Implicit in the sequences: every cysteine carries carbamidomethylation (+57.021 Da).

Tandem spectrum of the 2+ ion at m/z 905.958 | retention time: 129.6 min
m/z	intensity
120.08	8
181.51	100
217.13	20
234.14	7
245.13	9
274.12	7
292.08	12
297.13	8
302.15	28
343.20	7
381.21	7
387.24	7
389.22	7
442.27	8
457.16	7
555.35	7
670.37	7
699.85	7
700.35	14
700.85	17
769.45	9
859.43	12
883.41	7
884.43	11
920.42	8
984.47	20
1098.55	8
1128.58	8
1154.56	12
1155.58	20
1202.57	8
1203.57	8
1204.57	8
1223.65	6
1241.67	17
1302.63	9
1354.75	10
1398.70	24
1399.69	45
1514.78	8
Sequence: DKVVLDVGSGTGILCMF, probability 99%
Formula: C79H131N19O25S2; Theoretical neutral mass: 1809.9005 Da; Explained intensity: 20%; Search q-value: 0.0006; From protein: Protein arginine N-methyltransferase 1 (PRMT1, Q99873); Residues: 89-105; Taxon: Homo sapiens
Annotation: immonium F 120.08, y2 297.13, b3 343.20, b4 442.27, y3 457.16, b5 555.35, b6 670.37, b7 769.45, b12 1128.58, b13-H2O 1223.65, b13 1241.67, b14 1354.75, b15 1514.78

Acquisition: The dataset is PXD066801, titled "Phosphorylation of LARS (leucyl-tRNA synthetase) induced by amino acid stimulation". The biological source of the sample is Homo sapiens. Conditions of this sample: strain: HEK293T; material: cells; genotype: overexpression of FLAG-tagged LARS; extract: anti-FLAG affinity purification, in-gel digest of LARS band. Digestion was done with trypsin. The spectra were recorded on Orbitrap Eclipse.